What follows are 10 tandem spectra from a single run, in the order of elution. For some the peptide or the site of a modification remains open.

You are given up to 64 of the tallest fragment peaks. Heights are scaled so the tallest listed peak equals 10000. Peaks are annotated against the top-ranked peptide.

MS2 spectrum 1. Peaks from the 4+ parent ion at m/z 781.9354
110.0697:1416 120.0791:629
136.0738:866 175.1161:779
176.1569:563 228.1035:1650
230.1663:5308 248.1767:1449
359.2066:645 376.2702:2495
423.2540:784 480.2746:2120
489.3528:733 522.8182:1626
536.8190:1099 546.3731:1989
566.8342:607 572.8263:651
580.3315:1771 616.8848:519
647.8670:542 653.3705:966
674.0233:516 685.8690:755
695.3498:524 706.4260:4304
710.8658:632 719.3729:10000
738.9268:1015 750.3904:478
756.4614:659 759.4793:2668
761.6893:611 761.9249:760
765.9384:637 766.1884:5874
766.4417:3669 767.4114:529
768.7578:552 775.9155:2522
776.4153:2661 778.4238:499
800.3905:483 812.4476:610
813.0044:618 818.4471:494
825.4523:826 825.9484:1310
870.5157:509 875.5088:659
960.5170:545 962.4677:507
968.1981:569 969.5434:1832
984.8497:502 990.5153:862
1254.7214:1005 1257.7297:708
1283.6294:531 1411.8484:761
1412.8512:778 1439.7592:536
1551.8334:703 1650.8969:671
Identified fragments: 136.0738 is Y immonium, 230.1663 is intact tag, 359.2066 is b1, 376.2702 is y1, 423.2540 is b3 2+, 480.2746 is b4 2+, 489.3528 is y2, 536.8190 is b5 2+, 546.3731 is y3, 580.3315 is b6 2+, 710.8658 is b8-NH3 2+, 719.3729 is b8 2+, 759.4793 is y6, 765.9384 is prec-CH4SO 4+, 775.9155 is b9 2+, 776.4153 is b9 2+ isotope, 825.4523 is b10 2+, 825.9484 is b10 2+ isotope, 1411.8484 is y10-CH4SO, 1412.8512 is y10-CH4SO isotope
Proposed peptides:
* [TMT6plex]-EK[TMT6plex]ENLSYDLVPM[Oxidation]K[TMT6plex]N[Deamidated]GGVGIK[TMT6plex] - fairly high, 90%

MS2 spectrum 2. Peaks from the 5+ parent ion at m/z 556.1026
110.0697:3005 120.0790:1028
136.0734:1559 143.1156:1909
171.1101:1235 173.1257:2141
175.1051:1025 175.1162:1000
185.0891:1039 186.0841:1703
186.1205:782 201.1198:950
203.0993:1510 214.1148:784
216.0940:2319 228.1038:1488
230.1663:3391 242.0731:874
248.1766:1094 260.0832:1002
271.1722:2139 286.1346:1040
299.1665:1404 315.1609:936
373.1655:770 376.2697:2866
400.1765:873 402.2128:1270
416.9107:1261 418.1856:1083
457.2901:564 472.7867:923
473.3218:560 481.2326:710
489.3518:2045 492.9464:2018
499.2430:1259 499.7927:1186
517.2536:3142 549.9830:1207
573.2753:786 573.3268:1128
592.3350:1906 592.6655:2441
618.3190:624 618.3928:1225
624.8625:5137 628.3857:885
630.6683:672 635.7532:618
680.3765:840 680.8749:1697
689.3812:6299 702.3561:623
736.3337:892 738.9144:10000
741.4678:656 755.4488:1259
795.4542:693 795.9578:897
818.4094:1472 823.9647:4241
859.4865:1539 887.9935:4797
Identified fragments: 110.0697 is H immonium, 143.1156 is internal-LG-CO, 171.1101 is internal-LG, 173.1257 is internal-SL-CO, 175.1051 is a2, 185.0891 is b2-H2O, 186.0841 is internal-GAG, 186.1205 is internal-NV-CO, 201.1198 is internal-SL, 203.0993 is b2, 214.1148 is internal-NV, 216.0940 is internal-TN, 230.1663 is intact tag, 242.0731 is internal-GDS-H2O, 260.0832 is internal-GDS, 286.1346 is b3-H2O, 299.1665 is internal-LGAG, 315.1609 is internal-TNV, 373.1655 is internal-LGDS, 376.2697 is y1, 400.1765 is b4-H2O, 416.9107 is y8 3+, 418.1856 is b4, 489.3518 is y2, 492.9464 is y10 3+, 499.2430 is b5-H2O, 499.7927 is y6 2+, 517.2536 is b5, 573.3268 is y13 3+, 592.3350 is y14 3+, 592.6655 is y14 3+ isotope, 618.3928 is y3, 624.8625 is y8 2+, 680.3765 is y9-H2O 2+, 680.8749 is y9-NH3 2+, 689.3812 is y9 2+, 738.9144 is y10 2+, 755.4488 is y4, 795.4542 is y11 2+, 795.9578 is y11 2+ isotope, 823.9647 is y12 2+, 859.4865 is y13 2+, 887.9935 is y14 2+
Proposed peptides:
* TTTNVLGDSLGAGIVEHLSRHELK[TMT6plex] - high, 99%

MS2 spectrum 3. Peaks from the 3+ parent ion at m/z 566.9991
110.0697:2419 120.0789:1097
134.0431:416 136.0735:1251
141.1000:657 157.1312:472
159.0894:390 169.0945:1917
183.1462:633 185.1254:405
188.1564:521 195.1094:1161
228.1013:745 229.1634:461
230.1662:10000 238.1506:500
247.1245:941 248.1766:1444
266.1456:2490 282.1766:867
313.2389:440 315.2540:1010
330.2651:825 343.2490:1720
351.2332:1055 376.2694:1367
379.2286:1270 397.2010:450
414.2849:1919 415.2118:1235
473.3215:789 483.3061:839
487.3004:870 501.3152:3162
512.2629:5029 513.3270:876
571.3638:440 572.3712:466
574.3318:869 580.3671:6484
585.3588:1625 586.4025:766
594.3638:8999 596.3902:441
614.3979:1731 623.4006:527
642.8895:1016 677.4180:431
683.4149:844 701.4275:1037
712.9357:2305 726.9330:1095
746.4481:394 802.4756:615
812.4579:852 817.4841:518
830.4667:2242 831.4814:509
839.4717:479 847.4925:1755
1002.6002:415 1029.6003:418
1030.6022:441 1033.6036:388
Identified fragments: 134.0431 is y1, 141.1000 is internal-PA-CO, 157.1312 is internal-AI-CO, 169.0945 is internal-PA, 185.1254 is internal-AI, 195.1094 is internal-PP, 230.1662 is intact tag, 247.1245 is y2, 266.1456 is internal-PPA, 282.1766 is internal-PAI, 315.2540 is a1, 343.2490 is b1, 379.2286 is internal-PPAI, 397.2010 is y4-H2O, 414.2849 is b2, 415.2118 is y4, 473.3215 is a3, 483.3061 is b3-H2O, 487.3004 is internal-EK[TMT6plex], 501.3152 is b3, 512.2629 is y5, 574.3318 is internal-SEK[TMT6plex], 585.3588 is b7-H2O 2+, 586.4025 is a4, 594.3638 is b7 2+, 596.3902 is b4-H2O, 614.3979 is b4, 623.4006 is internal-K[TMT6plex]PPA, 642.8895 is b8 2+, 683.4149 is b5-H2O, 701.4275 is b5, 726.9330 is b10 2+, 802.4756 is a6, 812.4579 is b6-H2O, 830.4667 is b6
Proposed peptides:
* [TMT6plex]-LASLSEK[TMT6plex]PPAID - high, 99%

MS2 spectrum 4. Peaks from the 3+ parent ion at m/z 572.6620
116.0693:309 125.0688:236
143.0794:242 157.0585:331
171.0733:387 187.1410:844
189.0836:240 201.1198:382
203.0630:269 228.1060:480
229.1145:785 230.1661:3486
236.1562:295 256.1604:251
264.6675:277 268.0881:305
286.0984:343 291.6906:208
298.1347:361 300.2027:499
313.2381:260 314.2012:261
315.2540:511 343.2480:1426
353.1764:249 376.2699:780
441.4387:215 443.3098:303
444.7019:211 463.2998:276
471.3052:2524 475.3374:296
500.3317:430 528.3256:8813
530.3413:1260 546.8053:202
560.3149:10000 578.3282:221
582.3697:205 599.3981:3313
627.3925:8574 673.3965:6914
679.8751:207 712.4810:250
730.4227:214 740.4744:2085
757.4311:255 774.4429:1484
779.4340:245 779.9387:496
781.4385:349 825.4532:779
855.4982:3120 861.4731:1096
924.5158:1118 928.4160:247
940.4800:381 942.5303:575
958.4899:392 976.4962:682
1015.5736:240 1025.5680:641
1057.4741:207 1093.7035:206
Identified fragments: 171.0733 is internal-ST-H2O, 189.0836 is internal-ST, 201.1198 is internal-LD-CO, 203.0630 is internal-DS, 229.1145 is internal-LD, 230.1661 is intact tag, 298.1347 is internal-LN[Ammonia-loss]S, 315.2540 is a1, 343.2480 is b1, 376.2699 is y1, 443.3098 is a2, 463.2998 is y2, 471.3052 is b2, 500.3317 is a3, 528.3256 is b3, 560.3149 is y3, 599.3981 is a4, 627.3925 is b4, 673.3965 is y4, 712.4810 is a5, 740.4744 is b5, 774.4429 is y5, 855.4982 is b6, 861.4731 is y6, 924.5158 is b7-H2O, 942.5303 is b7, 958.4899 is y7-H2O, 976.4962 is y7, 1025.5680 is b8-H2O
Proposed peptides:
* [TMT6plex]-LQGVLDSTLN[Ammonia-loss]SK[TMT6plex] - medium, 75%

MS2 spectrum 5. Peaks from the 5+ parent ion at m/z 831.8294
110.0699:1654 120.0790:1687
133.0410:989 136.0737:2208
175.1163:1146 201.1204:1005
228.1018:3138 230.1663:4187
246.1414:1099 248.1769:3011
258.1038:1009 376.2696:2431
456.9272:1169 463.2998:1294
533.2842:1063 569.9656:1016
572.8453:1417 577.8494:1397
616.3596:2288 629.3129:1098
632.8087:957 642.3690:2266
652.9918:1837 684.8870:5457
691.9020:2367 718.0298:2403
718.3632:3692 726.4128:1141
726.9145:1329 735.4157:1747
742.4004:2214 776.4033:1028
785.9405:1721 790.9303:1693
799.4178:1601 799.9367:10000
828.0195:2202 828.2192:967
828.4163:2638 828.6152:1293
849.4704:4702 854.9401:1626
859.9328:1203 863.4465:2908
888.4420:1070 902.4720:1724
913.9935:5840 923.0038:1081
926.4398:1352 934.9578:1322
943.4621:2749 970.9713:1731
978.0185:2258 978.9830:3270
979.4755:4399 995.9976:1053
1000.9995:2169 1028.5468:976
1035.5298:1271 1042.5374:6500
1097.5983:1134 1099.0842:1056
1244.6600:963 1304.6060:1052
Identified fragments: 110.0699 is H immonium, 133.0410 is C(cam) immonium, 175.1163 is y1, 230.1663 is intact tag, 258.1038 is internal-EQ, 456.9272 is y10 3+, 533.2842 is y12 3+, 572.8453 is y8 2+, 577.8494 is b8 2+, 616.3596 is y9 2+, 629.3129 is y14 3+, 642.3690 is b9 2+, 652.9918 is y15 3+, 684.8870 is y10 2+, 691.9020 is b10 2+, 726.4128 is b11-H2O 2+, 726.9145 is b11-H2O 2+ isotope, 735.4157 is b11 2+, 742.4004 is y11 2+, 790.9303 is b12-H2O 2+, 799.4178 is y12 2+, 799.9367 is b12 2+, 828.0195 is prec-NH3 5+, 828.2192 is prec-NH3 5+ isotope, 828.4163 is prec-NH3 5+ 2nd isotope, 828.6152 is prec-NH3 5+ 3rd isotope, 849.4704 is b13 2+, 854.9401 is y13-NH3 2+, 863.4465 is y13 2+, 913.9935 is b14 2+, 934.9578 is y14-NH3 2+, 943.4621 is y14 2+, 978.0185 is b15 2+, 978.9830 is y15 2+, 1035.5298 is y16 2+, 1042.5374 is b16 2+, 1099.0842 is b17 2+
Proposed peptides:
* [TMT6plex]-LVSERNLLEVSEVEQELAC[Carbamidomethyl]QNDHSSALQNVK[TMT6plex]R picked at isotope +2 - high, 98%

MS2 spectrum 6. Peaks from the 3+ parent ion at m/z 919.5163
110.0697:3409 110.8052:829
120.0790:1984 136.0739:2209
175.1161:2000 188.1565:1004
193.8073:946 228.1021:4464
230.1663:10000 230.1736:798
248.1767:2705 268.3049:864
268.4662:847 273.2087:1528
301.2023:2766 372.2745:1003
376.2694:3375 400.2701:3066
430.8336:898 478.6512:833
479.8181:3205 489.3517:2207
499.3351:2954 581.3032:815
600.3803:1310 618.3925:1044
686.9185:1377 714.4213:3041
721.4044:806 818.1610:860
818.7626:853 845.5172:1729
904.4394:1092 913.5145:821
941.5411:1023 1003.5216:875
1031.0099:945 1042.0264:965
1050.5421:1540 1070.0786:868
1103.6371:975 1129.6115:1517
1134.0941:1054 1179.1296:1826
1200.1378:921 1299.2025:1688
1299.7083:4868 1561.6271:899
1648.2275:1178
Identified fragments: 230.1663 is intact tag, 273.2087 is a1, 301.2023 is b1, 372.2745 is a2, 376.2694 is y1, 400.2701 is b2, 489.3517 is y2, 499.3351 is b3, 600.3803 is b4, 618.3925 is y3, 714.4213 is b5, 845.5172 is y5, 941.5411 is b7, 1134.0941 is b19 2+
Proposed peptides:
* [TMT6plex]-AVVTNVQAENERLSAVVQELK[TMT6plex] picked at isotope +1 - fairly high, 85%

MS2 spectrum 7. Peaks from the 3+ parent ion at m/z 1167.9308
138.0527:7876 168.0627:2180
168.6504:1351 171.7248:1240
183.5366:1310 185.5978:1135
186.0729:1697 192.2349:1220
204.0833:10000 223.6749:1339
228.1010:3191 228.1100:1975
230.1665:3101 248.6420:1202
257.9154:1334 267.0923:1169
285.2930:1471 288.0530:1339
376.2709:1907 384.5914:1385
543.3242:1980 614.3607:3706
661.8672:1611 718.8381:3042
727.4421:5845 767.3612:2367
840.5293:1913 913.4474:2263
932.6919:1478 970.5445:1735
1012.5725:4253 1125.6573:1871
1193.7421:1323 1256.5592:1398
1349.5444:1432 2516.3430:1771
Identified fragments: 230.1665 is intact tag, 543.3242 is b3, 614.3607 is b4, 718.8381 is y12 2+, 727.4421 is b5, 767.3612 is y13 2+, 840.5293 is b6, 913.4474 is y7, 1012.5725 is b8, 1125.6573 is b9
Proposed peptides:
* [TMT6plex]-EALAIIGDINTATVSTPAPPPVDDSWLQHSR picked at isotope +1 - fairly high, 90%

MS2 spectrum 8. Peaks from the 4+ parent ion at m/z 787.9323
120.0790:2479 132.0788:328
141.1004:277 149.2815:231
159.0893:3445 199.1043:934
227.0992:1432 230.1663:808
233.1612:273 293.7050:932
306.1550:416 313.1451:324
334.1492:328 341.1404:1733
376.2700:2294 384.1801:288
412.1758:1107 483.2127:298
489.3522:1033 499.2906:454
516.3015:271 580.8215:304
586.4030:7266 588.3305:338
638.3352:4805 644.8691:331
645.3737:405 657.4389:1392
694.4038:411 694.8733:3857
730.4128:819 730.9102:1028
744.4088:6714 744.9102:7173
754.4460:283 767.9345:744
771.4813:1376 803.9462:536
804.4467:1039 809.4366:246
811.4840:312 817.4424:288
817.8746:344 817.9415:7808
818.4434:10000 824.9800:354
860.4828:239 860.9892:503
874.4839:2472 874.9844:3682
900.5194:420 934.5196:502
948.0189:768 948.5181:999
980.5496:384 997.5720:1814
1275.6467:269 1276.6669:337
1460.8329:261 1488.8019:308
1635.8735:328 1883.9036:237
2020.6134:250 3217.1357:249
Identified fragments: 120.0790 is F immonium, 159.0893 is W immonium, 199.1043 is internal-PE-CO, 227.0992 is internal-PE, 230.1663 is intact tag, 293.7050 is y3 2+, 306.1550 is internal-FW-CO, 334.1492 is internal-FW, 341.1404 is internal-PEN, 376.2700 is y1, 412.1758 is internal-APEN, 489.3522 is y2, 499.2906 is y7 2+, 516.3015 is b4 2+, 580.8215 is b5 2+, 586.4030 is y3, 638.3352 is b6 2+, 657.4389 is y4, 694.8733 is b7 2+, 744.4088 is b8 2+, 744.9102 is b8 2+ isotope, 771.4813 is y5, 809.4366 is b9-NH3 2+, 817.9415 is b9 2+, 818.4434 is b9 2+ isotope, 874.4839 is b10 2+, 874.9844 is b10 2+ isotope, 900.5194 is y6, 948.0189 is b11 2+, 948.5181 is b11 2+ isotope, 980.5496 is y7-NH3, 997.5720 is y7
Proposed peptides:
* [TMT6plex]-ESK[Succinyl]K[TMT6plex]EDLVFIFWAPENAPLK[TMT6plex] - medium, 70%

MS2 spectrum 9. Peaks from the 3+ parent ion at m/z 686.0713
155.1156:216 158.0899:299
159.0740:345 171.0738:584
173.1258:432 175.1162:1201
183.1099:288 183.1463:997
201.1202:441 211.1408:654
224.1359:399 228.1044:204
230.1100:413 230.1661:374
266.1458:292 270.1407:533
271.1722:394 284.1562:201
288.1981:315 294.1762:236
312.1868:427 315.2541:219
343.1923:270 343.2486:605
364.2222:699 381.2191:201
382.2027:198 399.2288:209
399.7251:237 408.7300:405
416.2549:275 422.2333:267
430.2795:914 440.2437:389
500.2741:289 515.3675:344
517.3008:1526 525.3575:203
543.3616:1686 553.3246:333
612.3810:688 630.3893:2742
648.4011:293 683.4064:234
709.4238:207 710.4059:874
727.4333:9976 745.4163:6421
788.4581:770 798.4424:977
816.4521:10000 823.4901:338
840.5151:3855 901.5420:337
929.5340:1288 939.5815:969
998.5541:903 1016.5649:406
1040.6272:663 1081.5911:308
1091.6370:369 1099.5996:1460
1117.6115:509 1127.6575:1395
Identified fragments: 158.0899 is y1-NH3, 173.1258 is internal-SL-CO, 175.1162 is y1, 183.1099 is internal-SL-H2O, 183.1463 is internal-LP-CO, 201.1202 is internal-SL, 211.1408 is internal-LP, 230.1100 is internal-TQ, 230.1661 is intact tag, 271.1722 is y2-NH3, 288.1981 is y2, 294.1762 is internal-PLT-H2O, 312.1868 is internal-PLT, 315.2541 is a1, 343.1923 is internal-LTQ, 343.2486 is b1, 364.2222 is y6 2+, 399.2288 is y3-NH3, 416.2549 is y3, 430.2795 is b2, 440.2437 is internal-PLTQ, 500.2741 is y4-NH3, 515.3675 is a3, 517.3008 is y4, 543.3616 is b3, 553.3246 is internal-PLTQL, 612.3810 is b4-H2O, 630.3893 is b4, 709.4238 is y6-H2O, 710.4059 is y6-NH3, 727.4333 is y6, 745.4163 is b5, 788.4581 is a6, 798.4424 is b6-H2O, 816.4521 is b6, 823.4901 is y7-NH3, 840.5151 is y7, 901.5420 is a7, 929.5340 is b7, 939.5815 is y8, 998.5541 is b8-H2O, 1016.5649 is b8, 1040.6272 is y9, 1099.5996 is b9-H2O, 1117.6115 is b9, 1127.6575 is y10
Proposed peptides:
* [TMT6plex]-LSLSN[Deamidated]AISTVLPLTQLR - high, 98%

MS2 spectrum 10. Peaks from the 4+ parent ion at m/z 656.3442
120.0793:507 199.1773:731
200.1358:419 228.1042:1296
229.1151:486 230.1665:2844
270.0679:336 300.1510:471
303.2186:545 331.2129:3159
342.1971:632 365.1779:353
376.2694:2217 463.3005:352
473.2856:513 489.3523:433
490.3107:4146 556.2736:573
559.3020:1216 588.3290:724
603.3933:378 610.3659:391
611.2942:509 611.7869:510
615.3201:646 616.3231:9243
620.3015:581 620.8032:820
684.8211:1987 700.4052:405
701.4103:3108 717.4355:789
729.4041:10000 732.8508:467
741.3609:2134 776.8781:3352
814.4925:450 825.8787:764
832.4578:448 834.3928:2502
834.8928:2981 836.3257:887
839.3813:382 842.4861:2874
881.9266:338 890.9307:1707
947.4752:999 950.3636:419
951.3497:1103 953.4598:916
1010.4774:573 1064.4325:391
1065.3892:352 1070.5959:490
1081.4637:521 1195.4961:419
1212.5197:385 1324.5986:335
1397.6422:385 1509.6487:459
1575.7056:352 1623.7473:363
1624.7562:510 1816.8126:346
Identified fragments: 229.1151 is internal-LD, 230.1665 is intact tag, 300.1510 is internal-LDA, 303.2186 is a1, 331.2129 is b1, 342.1971 is internal-ILD, 376.2694 is y1, 473.2856 is y2-NH3, 490.3107 is y2, 556.2736 is y7 2+, 559.3020 is b3, 588.3290 is a4, 603.3933 is y3, 611.2942 is y8-H2O 2+, 611.7869 is y8-NH3 2+, 616.3231 is b4, 620.3015 is y8 2+, 620.8032 is y8 2+ isotope, 684.8211 is y9 2+, 700.4052 is y4-NH3, 701.4103 is a5, 717.4355 is y4, 729.4041 is b5, 732.8508 is y10-NH3 2+, 741.3609 is y10 2+, 776.8781 is y11 2+, 814.4925 is a6, 825.8787 is y12-NH3 2+, 832.4578 is y5, 834.3928 is y12 2+, 834.8928 is y12 2+ isotope, 842.4861 is b6, 881.9266 is y13-H2O 2+, 890.9307 is y13 2+, 947.4752 is y14 2+, 1070.5959 is b8
Proposed peptides:
* [TMT6plex]-TPMGIILDALEQQEDNINK[TMT6plex] plus a sodium ion in place of a proton (+21.982 Da), site not determined - fairly high, 90%

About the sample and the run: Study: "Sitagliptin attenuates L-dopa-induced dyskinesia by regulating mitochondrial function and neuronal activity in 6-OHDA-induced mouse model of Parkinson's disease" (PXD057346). Species: Mus musculus. The sample: run type: fraction series; material: striatum; mixed conditions: vehicle + L-dopa and sitagliptin + L-dopa; fraction: fraction 05. Digestion enzyme: trypsin. Run on Orbitrap Exploris 240, fragmented with HCD.